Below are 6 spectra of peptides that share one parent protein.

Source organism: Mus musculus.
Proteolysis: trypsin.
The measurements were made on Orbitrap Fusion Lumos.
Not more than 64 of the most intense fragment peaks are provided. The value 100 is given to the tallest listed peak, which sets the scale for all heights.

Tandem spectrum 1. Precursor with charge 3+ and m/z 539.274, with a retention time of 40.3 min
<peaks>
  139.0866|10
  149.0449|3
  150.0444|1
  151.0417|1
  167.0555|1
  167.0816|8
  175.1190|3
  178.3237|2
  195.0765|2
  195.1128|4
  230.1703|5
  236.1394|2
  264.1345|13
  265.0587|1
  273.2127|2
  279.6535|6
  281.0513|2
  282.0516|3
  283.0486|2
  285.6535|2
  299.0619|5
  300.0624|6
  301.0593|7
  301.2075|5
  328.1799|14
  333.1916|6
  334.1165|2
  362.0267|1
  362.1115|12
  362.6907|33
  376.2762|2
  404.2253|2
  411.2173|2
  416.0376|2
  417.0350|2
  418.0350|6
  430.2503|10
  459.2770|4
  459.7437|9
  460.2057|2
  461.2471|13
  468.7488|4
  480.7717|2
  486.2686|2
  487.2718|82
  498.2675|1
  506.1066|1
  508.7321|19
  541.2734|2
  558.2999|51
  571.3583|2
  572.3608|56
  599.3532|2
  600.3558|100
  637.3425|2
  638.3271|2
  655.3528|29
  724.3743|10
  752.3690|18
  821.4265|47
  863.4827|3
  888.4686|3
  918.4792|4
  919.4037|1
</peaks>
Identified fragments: y(1) = 175.1190, y(3) = 333.1916, y(4) = 404.2253, y(5) = 461.2471, y(6) = 558.2999, y(6)++ = 279.6535, y(7) = 655.3528, y(7)++ = 328.1799, y(9) = 919.4037, y(9)++ = 460.2057, y(10)++ = 508.7321, b(1) = 301.2075, b(2) = 430.2503, b(3) = 487.2718, b(4) = 600.3558, y(6)-NH3 = 541.2734, y(7)-H2O = 637.3425, y(7)-NH3 = 638.3271, y(8)-H3PO4 = 724.3743, y(8)-H3PO4++ = 362.6907, y(9)-H3PO4 = 821.4265, y(9)-H3PO4++ = 411.2173, y(10)-H3PO4 = 918.4792, y(10)-H3PO4++ = 459.7437, b(7)-H3PO4 = 863.4827, a(1) = 273.2127, a(3) = 459.2770, a(4) = 572.3608, internal PP = 195.1128, internal PS[+79.9663] = 265.0587, internal PPS[+79.9663] = 362.1115, whole tag = 230.1703
Peptide matches: {"[+229.1629]-AEGIPPS[+79.9663]PPGAGTR": "firm"}

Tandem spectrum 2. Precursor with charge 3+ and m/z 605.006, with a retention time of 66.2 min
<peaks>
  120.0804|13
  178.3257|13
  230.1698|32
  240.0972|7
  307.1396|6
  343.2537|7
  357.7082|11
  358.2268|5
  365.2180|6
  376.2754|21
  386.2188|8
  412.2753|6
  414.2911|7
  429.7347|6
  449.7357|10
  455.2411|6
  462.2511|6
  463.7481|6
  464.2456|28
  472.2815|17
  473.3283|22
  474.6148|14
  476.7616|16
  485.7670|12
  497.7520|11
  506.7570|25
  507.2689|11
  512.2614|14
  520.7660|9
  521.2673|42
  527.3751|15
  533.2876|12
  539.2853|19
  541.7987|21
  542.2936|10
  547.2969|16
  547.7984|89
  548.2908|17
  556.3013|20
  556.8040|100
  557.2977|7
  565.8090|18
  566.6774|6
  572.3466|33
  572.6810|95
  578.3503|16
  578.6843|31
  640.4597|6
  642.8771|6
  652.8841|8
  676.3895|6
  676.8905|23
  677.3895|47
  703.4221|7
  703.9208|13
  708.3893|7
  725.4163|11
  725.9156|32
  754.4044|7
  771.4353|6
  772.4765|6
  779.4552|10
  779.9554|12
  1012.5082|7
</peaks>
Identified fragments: y(1) = 376.2754, y(2) = 473.3283, y(5) = 772.4765, b(1) = 343.2537, b(6)++ = 521.2673, b(2)-H3PO4 = 412.2753, b(4)-H3PO4++ = 358.2268, b(5)-NH3++ = 455.2411, b(6)-H3PO4++ = 472.2815, b(6)-H2O++ = 512.2614, parent-H3PO4+++ = 572.3466, imm. F = 120.0804, whole tag = 230.1698
Peptide matches: {"[+229.1629]-LS[+79.9663]FRLDVAEPK[+229.1629]": "firm"}

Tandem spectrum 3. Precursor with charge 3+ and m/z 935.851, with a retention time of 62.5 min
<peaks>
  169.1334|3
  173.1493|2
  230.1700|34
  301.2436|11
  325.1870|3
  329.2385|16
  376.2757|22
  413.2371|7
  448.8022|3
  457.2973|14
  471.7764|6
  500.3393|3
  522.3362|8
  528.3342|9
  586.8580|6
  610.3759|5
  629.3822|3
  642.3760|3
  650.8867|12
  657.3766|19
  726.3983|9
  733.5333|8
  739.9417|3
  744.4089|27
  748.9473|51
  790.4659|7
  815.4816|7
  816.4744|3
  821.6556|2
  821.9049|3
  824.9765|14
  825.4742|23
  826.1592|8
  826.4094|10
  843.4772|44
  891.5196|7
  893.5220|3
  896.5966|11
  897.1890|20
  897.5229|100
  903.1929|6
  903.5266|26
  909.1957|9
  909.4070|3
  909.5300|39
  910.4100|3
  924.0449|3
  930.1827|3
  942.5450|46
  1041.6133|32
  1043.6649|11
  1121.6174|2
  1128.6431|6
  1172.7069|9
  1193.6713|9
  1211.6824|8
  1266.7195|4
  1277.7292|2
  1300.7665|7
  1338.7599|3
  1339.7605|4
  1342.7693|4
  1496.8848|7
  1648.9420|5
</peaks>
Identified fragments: y(1) = 376.2757, y(2) = 733.5333, y(3) = 896.5966, y(3)++ = 448.8022, y(4) = 1043.6649, y(4)++ = 522.3362, y(5) = 1172.7069, y(5)++ = 586.8580, y(6) = 1300.7665, y(6)++ = 650.8867, y(8) = 1496.8848, y(8)++ = 748.9473, b(1) = 329.2385, b(2) = 457.2973, b(3) = 528.3342, b(4) = 657.3766, b(5) = 744.4089, b(6) = 843.4772, b(7) = 942.5450, b(8) = 1041.6133, b(9) = 1128.6431, y(6)-NH3++ = 642.3760, y(8)-H2O++ = 739.9417, y(9)-H3PO4++ = 790.4659, b(5)-H2O = 726.3983, b(6)-H2O = 825.4742, b(10)-H3PO4 = 1211.6824, a(1) = 301.2436, a(3) = 500.3393, a(4) = 629.3822, a(6) = 815.4816, parent-H3PO4+++ = 903.1929, parent-NH3+++ = 930.1827, internal PVQ = 325.1870, whole tag = 230.1700
Peptide matches: {"[+229.1629]-VQAESVVVST[+79.9663]PVQEFYK[+229.1629]K[+229.1629]": "firm"}

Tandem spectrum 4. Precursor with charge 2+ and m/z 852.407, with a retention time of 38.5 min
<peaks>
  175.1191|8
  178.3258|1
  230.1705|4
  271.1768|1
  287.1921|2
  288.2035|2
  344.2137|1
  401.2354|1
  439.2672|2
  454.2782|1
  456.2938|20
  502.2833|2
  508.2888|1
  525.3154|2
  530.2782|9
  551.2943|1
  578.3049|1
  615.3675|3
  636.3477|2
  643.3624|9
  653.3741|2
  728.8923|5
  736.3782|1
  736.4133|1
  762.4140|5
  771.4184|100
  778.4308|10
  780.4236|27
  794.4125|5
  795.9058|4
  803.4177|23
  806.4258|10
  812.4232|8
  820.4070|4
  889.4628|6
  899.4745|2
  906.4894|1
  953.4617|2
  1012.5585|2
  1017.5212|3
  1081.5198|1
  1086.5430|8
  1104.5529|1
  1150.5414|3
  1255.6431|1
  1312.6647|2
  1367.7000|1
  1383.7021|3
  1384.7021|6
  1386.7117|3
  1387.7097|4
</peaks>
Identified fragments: y(1) = 175.1191, y(2) = 288.2035, y(4) = 456.2938, b(1) = 287.1921, b(2) = 344.2137, b(3) = 401.2354, b(4) = 530.2782, b(5) = 643.3624, b(6) = 806.4258, b(7) = 953.4617, b(8) = 1081.5198, y(2)-NH3 = 271.1768, y(4)-NH3 = 439.2672, y(5)-H3PO4 = 525.3154, y(6)-H3PO4 = 653.3741, b(7)-CH4SO = 889.4628, b(8)-CH4SO = 1017.5212, b(9)-H3PO4 = 1150.5414, a(4) = 502.2833, a(5) = 615.3675, a(6) = 778.4308, parent-H3PO4++ = 803.4177, parent-CH4SO++ = 820.4070, whole tag = 230.1705
Peptide matches: {"[+229.1629]-GGGELYM[+15.9949]QS[+79.9663]PALR": "firm"}

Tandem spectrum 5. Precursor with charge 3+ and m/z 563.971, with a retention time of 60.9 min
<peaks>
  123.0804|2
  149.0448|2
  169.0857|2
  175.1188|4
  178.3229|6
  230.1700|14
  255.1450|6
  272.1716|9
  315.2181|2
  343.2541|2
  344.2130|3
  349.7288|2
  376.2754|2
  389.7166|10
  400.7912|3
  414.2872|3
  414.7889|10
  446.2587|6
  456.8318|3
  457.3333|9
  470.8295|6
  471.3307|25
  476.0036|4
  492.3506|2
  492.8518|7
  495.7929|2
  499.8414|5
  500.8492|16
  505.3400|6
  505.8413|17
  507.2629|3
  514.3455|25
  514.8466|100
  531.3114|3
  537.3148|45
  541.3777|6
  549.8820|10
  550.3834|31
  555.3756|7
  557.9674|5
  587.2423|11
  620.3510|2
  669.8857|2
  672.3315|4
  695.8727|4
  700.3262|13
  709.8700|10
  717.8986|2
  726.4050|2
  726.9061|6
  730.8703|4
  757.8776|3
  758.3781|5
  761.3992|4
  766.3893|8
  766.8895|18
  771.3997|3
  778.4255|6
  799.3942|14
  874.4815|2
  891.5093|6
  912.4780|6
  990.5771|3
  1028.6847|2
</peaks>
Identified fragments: y(1) = 175.1188, y(2) = 272.1716, y(3)++ = 315.2181, y(4) = 778.4255, y(4)++ = 389.7166, y(5) = 891.5093, y(5)++ = 446.2587, y(6) = 990.5771, y(6)++ = 495.7929, b(1) = 344.2130, b(2) = 587.2423, b(3) = 700.3262, b(4) = 799.3942, b(5) = 912.4780, b(7)++ = 709.8700, y(2)-NH3 = 255.1450, y(4)-NH3 = 761.3992, y(5)-NH3 = 874.4815, a(3) = 672.3315, a(4) = 771.3997, parent-H3PO4+++ = 531.3114, parent-H2O+++ = 557.9674, whole tag = 230.1700
Peptide matches: {"[+229.1629]-NY[+79.9663]LVIC[+45.9877]K[+229.1629]PR": "firm"}

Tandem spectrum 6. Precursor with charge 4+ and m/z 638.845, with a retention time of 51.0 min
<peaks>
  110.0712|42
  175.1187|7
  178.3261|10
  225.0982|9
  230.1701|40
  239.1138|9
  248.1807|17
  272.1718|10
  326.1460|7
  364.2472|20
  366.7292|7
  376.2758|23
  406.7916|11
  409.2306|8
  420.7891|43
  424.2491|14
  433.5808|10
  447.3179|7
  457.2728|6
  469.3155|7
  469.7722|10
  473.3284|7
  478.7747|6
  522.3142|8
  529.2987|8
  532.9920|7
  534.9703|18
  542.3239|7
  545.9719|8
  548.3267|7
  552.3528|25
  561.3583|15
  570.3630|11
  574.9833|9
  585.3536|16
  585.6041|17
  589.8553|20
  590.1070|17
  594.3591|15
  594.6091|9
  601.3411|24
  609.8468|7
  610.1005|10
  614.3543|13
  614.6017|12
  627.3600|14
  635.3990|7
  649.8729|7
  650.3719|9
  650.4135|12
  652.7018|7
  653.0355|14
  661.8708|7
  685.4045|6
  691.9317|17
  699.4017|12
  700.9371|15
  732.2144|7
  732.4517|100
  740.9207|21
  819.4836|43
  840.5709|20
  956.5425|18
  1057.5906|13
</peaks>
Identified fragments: y(1) = 175.1187, y(2) = 272.1718, y(3) = 409.2306, y(4) = 522.3142, y(5) = 635.3990, y(6) = 732.4517, y(6)++ = 366.7292, y(7) = 819.4836, y(8) = 956.5425, y(8)++ = 478.7747, y(9) = 1057.5906, y(9)++ = 529.2987, y(11)++ = 627.3600, y(12)-H3PO4++ = 661.8708, b(3)-H3PO4++ = 364.2472, b(4)-H3PO4 = 840.5709, b(4)-H3PO4++ = 420.7891, b(5)-H3PO4++ = 469.3155, b(7)-H3PO4++ = 601.3411, b(8)-H3PO4++ = 649.8729, b(9)-H3PO4++ = 699.4017, parent-H3PO4++++ = 614.3543, internal HS = 225.0982, internal TH = 239.1138, internal THS = 326.1460, imm. H = 110.0712, whole tag = 230.1701, parent-H3PO4++++ 13C = 614.6017, b(8)-H3PO4++ 13C = 650.3719
Peptide matches: {"[+229.1629]-AK[+229.1629]S[+79.9663]LPPS[+79.9663]PVTHSPLLHPR": "firm"}

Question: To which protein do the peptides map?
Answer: Obscurin (Obscn, A2AAJ9).